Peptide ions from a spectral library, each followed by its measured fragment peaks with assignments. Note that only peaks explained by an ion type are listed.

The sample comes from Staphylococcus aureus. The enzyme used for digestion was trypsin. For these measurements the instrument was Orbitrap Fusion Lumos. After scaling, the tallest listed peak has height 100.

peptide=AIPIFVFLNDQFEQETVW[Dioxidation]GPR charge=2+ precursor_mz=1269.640
```text
1897.87 / 100 y(15)
1637.71 / 62 y(13)
358.21 / 62 internal PIF
211.14 / 45 internal IP
1408.65 / 40 y(11)
530.24 / 34 y(4)-NH3
1004.49 / 32 y(8)
183.15 / 29 internal IP-CO
1524.67 / 27 y(12) isotope
457.28 / 26 internal PIFV
1280.59 / 24 y(10)
1996.95 / 22 y(16)
1133.52 / 21 y(9)
1523.68 / 21 y(12)
604.35 / 18 internal PIFVF
1750.78 / 15 y(14)
747.38 / 13 y(6)
1391.64 / 12 y(11)-NH3
282.18 / 10 b(3)
547.26 / 10 y(4)
329.19 / 10 y(3)
876.43 / 9 y(7)
1880.86 / 8 y(15)-NH3
542.33 / 6 b(5)
247.14 / 6 internal FV
157.13 / 5 a(2)
641.40 / 5 b(6)
219.15 / 5 internal FV-CO
1115.52 / 5 y(9)-H2O
120.08 / 4 Imm-F
261.16 / 4 internal IF
394.21 / 4 internal FVF
272.17 / 3 y(2)
175.12 / 3 y(1)
185.13 / 3 b(2)
155.08 / 2 internal GP
```
Confidence: 90%

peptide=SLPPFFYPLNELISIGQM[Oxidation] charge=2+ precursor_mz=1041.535
```text
166.05 / 100 y(1)
652.31 / 79 internal PPFFY
351.13 / 60 y(3)
277.08 / 42 y(2)-NH3
334.11 / 39 y(3)-NH3
489.25 / 32 internal PPFF
567.32 / 30 internal PLNEL
1400.71 / 27 b(12)-H2O
454.23 / 27 internal PLNE
834.42 / 26 b(7)-H2O
294.11 / 22 y(2)
276.10 / 22 y(2)-H2O
824.43 / 21 a(7)
342.18 / 21 internal PPF
551.26 / 21 y(5)
173.13 / 20 a(2)
201.12 / 18 b(2)
852.42 / 18 b(7)
671.35 / 18 b(6)-H2O
680.40 / 17 internal PLNELI
464.22 / 16 y(4)
1305.65 / 13 b(11)
689.36 / 11 b(6)
325.19 / 10 internal PLN
357.18 / 10 internal LNE
299.17 / 10 internal IGQ
120.08 / 7 Imm-F
```
Confidence: 99%

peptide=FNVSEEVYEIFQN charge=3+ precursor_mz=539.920
```text
120.08 / 100 Imm-F
136.08 / 84 Imm-Y
293.11 / 66 internal YE
133.06 / 64 y(1)
262.12 / 58 b(2)
276.13 / 52 internal FQ
706.30 / 51 b(6)
805.37 / 38 b(7)
244.09 / 34 y(2)-NH3
391.16 / 30 y(3)-NH3
406.20 / 29 internal YEI
361.19 / 27 b(3)
689.28 / 26 b(6)-NH3
559.25 / 25 b(5)-H2O
243.11 / 24 y(2)-H2O
346.13 / 21 internal SEE
261.12 / 20 y(2)
445.20 / 18 internal VSEE
187.11 / 18 internal VS
788.35 / 18 b(7)-NH3
408.19 / 14 y(3)
688.29 / 14 b(6)-H2O
233.16 / 13 internal IF-CO
968.43 / 11 b(8)
577.26 / 11 b(5)
265.12 / 11 internal YE-CO
1097.48 / 10 b(9)
261.16 / 9 internal IF
243.13 / 9 internal EI
389.22 / 8 internal IFQ
787.35 / 8 b(7)-H2O
328.12 / 7 internal SEE-H2O
950.42 / 7 b(8)-H2O
199.07 / 6 internal SE-H2O
215.14 / 6 internal EI-CO
217.08 / 6 internal SE
431.20 / 6 b(4)-NH3
430.20 / 5 b(4)-H2O
448.22 / 5 b(4)
1079.47 / 4 b(9)-H2O
553.26 / 4 internal YEIF
504.25 / 4 y(4)-NH3
234.12 / 4 a(2)
245.09 / 4 b(2)-NH3
214.12 / 4 internal NV
186.12 / 4 internal NV-CO
549.27 / 4 a(5)
813.38 / 3 y(6)
358.16 / 3 internal EEV
```
Confidence: 99%

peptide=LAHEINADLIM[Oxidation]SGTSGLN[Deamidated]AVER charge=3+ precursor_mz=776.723
```text
977.51 / 100 b(9)
864.42 / 97 b(8)
1091.54 / 64 y(11)
474.27 / 43 y(4)
1004.49 / 39 y(10)
846.43 / 37 y(8)
759.40 / 33 y(7)
589.30 / 33 y(5)
1090.57 / 26 b(10)
1238.56 / 24 y(12)
947.47 / 18 y(9)
451.23 / 13 b(4)
299.17 / 13 internal INA
110.07 / 9 Imm-H
```
Confidence: 99%